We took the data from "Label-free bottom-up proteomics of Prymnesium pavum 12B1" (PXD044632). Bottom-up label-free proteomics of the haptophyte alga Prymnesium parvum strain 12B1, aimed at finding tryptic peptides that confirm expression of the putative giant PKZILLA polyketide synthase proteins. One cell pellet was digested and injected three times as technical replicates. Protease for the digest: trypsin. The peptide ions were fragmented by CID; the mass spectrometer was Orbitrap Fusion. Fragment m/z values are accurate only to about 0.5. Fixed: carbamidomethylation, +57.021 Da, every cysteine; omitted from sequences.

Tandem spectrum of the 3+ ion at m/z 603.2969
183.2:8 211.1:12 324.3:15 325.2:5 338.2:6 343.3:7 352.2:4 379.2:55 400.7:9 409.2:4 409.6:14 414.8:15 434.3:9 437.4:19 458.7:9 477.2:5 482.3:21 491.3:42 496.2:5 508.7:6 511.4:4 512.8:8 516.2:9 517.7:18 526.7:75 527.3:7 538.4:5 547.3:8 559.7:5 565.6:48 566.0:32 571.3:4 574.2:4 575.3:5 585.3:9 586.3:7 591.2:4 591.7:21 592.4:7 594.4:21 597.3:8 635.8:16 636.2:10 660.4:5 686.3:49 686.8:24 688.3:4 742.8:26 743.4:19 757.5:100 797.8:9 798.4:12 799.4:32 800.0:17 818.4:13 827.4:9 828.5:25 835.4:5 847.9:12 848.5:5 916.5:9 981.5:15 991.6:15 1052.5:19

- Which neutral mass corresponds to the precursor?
  1806.869 Da; that is (m/z − 1.00728) times 3.

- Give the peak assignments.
  y11++ or b12++ 686.3, y14+++ 565.6, y7++ 491.3, y13++ 799.4, y12++ 742.8, y3+ or b4+ 437.4, y10++ 635.8, y7+ 981.5, b3+ 324.3, y6+ 818.4, b2+ 211.1, y14++ 847.9, b8+ 827.4, a2+ 183.2, y9++ 592.4, y2+ 338.2, b5+ 538.4, y4+ 574.2, y5++ 352.2

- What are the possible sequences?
  * LPLLTSSDYDEHVYR 0.99

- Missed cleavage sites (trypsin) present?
  Count: 0.

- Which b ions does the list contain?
  b2, b3, b5 and b8.